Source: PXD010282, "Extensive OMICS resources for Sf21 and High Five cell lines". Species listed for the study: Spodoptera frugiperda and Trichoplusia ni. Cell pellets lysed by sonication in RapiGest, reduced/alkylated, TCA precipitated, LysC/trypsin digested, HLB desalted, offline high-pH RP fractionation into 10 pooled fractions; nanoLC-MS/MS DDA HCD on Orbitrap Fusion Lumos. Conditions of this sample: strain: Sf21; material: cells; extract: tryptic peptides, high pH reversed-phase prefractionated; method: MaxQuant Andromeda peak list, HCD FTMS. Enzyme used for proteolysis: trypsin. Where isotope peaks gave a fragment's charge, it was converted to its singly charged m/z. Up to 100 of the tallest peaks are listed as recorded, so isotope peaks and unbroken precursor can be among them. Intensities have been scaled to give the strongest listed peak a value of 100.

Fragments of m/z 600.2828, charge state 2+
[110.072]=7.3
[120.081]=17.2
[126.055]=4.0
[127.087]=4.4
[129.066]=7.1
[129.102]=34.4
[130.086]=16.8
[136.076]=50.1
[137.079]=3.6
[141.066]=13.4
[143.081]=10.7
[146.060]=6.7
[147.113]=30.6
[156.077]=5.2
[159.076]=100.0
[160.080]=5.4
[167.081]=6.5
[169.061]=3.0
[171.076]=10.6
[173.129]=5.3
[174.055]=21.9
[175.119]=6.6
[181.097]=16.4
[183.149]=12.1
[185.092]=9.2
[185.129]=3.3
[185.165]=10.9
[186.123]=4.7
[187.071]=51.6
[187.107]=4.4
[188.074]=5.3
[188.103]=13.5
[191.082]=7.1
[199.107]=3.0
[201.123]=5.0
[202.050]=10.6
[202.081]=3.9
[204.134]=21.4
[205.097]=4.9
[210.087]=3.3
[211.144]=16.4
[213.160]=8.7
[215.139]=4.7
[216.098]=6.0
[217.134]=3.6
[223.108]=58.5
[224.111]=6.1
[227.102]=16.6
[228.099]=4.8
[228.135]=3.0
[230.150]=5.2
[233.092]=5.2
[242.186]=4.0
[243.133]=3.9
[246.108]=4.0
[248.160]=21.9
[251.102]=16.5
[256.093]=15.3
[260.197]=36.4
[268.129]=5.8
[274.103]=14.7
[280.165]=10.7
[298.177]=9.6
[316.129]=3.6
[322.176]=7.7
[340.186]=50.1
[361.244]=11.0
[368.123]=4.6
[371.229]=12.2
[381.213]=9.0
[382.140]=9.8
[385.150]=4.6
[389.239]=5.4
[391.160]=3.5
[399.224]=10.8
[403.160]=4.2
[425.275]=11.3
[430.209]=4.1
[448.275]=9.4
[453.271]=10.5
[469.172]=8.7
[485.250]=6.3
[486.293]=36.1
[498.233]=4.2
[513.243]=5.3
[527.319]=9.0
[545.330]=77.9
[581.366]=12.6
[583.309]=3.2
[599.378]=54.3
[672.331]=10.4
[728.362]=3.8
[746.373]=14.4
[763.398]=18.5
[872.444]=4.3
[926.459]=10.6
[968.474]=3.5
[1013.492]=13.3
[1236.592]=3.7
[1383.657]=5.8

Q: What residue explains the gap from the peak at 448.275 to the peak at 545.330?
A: Difference 97.055, in line with proline (P) (residue mass 97.053).

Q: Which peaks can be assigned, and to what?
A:
y1 +K	147.113
y2 +T	248.160
y3 +L	361.244
y4 +S	448.275
y5 +P	545.330
y6 +W(diox)	763.398
y7 +Y	926.459
y8 +S	1013.492
b2 +DA	187.071
b3 +S	274.103
y1-18	129.102
y1-17	130.086
y2-18	230.150
y5-18	527.319
y6-17	746.373
b2-18	169.061
b3-18	256.093
a2	159.076
a3	246.108
PSL-18 internal	280.165
PSL internal	298.177
W(diox)PS-18 internal	385.150
PSLT internal	399.224
W(diox)PS internal	403.160
SYW(diox) internal	469.172
imm(Y)	136.076
imm(Y) iso1	137.079
a2 iso1	160.080
b2 iso1	188.074

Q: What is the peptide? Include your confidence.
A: DASYW(diox)PSLTK
ID confidence: strong, 90%